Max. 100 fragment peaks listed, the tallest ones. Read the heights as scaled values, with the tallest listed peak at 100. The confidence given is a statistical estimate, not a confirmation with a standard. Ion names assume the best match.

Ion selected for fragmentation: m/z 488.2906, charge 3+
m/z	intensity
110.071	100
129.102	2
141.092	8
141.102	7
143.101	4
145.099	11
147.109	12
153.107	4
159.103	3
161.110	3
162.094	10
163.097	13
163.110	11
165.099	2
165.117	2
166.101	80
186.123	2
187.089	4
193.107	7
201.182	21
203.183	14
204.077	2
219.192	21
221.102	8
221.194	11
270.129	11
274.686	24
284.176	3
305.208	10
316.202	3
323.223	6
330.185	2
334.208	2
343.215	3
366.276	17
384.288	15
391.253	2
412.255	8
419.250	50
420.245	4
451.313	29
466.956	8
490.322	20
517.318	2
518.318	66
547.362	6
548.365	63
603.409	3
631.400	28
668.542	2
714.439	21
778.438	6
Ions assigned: 451.313 [y1], 548.365 [y2], 274.686 [y2²⁺], 343.215 [y3²⁺], 419.250 [b1], 518.318 [b2], 631.400 [b3], 778.438 [b4], 714.439 [b4-CH4SO], 391.253 [a1], 490.322 [a2], 603.409 [a3], 466.956 [p-CH4SO³⁺], 110.071 [immonium H], 305.208 [intact tag]
Best hit: [+304.2054]-NVIM[+15.9949]HPK[+304.2054] - 0.99
Calculated mass: 1461.8587 Da; Precursor mass error: -6.0 ppm; Explained intensity: 56%; Backbone bonds with an ion: 6 of 6; Observed mass: 1461.850 Da; Stretches of unproven order: none

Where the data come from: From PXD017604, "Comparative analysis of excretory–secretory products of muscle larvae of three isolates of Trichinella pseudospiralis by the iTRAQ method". Derived from Trichinella pseudospiralis. Enzyme used for proteolysis: trypsin. Acquisition was done on Q Exactive.